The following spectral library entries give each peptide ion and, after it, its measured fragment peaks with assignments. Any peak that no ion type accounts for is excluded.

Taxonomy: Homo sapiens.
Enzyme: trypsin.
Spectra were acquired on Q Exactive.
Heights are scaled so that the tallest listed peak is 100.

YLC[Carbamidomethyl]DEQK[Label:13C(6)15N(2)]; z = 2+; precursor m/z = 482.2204
84.044 2 E-H2O immonium
86.096 22 L/I immonium
101.071 1 Q immonium
102.055 2 E immonium
133.043 6 C(cam) immonium
136.076 100 Y immonium
137.116 9 y1-H2O
155.127 4 y1
240.097 1 int. EQ-H2O
245.077 1 int. DE
249.160 31 a2
258.108 1 int. EQ
265.175 4 y2-H2O
266.159 7 y2-NH3
274.121 1 int. LC[Carbamidomethyl]
276.065 7 int. C[Carbamidomethyl]D
277.155 3 b2
283.185 3 y2
389.150 2 int. LC[Carbamidomethyl]D
394.218 4 y3-H2O
400.688 1 y6++
405.107 6 int. C[Carbamidomethyl]DE
412.228 2 y3
527.255 3 y4
533.165 2 int. C[Carbamidomethyl]DEQ
670.257 2 y5-NH3
687.286 12 y5
800.369 3 y6
Confidence in the match: firm

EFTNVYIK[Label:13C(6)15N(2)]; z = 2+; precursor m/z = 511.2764
72.081 14 V immonium
74.060 49 T immonium
84.044 24 E-H2O immonium
86.096 41 L/I immonium
87.055 5 N immonium
102.055 20 a1
120.081 100 F immonium
136.076 27 Y immonium
137.116 47 y1-H2O
155.127 85 y1
186.124 8 int. NV-CO
188.102 3 int. TN-CO
198.087 7 int. TN-H2O
214.118 10 int. NV
216.098 39 int. TN
235.144 6 int. VY-CO
249.123 52 a2
249.159 20 int. YI-CO
250.202 7 y2-H2O
259.108 15 b2-H2O
263.140 10 int. VY
268.211 33 y2
277.119 2 b2
277.154 6 int. YI
297.154 2 int. TNV-H2O
315.167 25 int. TNV
360.154 11 b3-H2O
377.182 10 int. NVY
431.274 29 y3
474.197 7 b4-H2O
478.230 5 int. TNVY
530.342 13 y4
573.264 9 b5-H2O
627.354 5 y5-NH3
644.386 14 y5
745.433 14 y6
Confidence in the match: firm

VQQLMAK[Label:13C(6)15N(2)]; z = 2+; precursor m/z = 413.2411
72.081 100 V immonium
84.045 4 Q-NH3 immonium
86.096 6 L/I immonium
101.071 5 Q immonium
104.053 5 M immonium
137.117 9 y1-H2O
155.127 11 y1
200.141 1 a2
208.154 3 y2-H2O
211.107 6 b2-NH3
214.155 3 int. QL-CO
226.164 13 y2
228.134 8 b2
242.150 5 int. QL
257.125 3 int. QQ
357.204 9 y3
373.191 2 int. QLM
444.227 1 int. QLMA
470.289 4 y4
581.322 4 y5-NH3
598.346 4 y5
709.382 2 y6-NH3
Confidence in the match: firm

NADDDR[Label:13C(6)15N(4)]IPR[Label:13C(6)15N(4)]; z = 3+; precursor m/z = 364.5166
86.096 70 L/I immonium
87.055 33 a1
88.039 24 D immonium
158.093 19 a2
167.117 3 y1-H2O
169.061 6 b2-NH3
183.149 5 int. IP-CO
185.127 50 y1
186.087 6 b2
187.071 3 int. AD
203.064 3 int. DD-CO
211.144 3 int. IP
231.060 2 int. DD
281.191 52 y4++
282.146 4 int. DR[Label:13C(6)15N(4)]
282.180 71 y2
338.704 100 y5++
387.208 4 y6-H2O++
395.267 11 y3
396.218 47 y6++
397.170 4 b7-NH3++
444.723 4 y7-H2O++
445.222 5 y7-NH3++
453.731 28 y7++
489.249 15 y8++
Confidence in the match: firm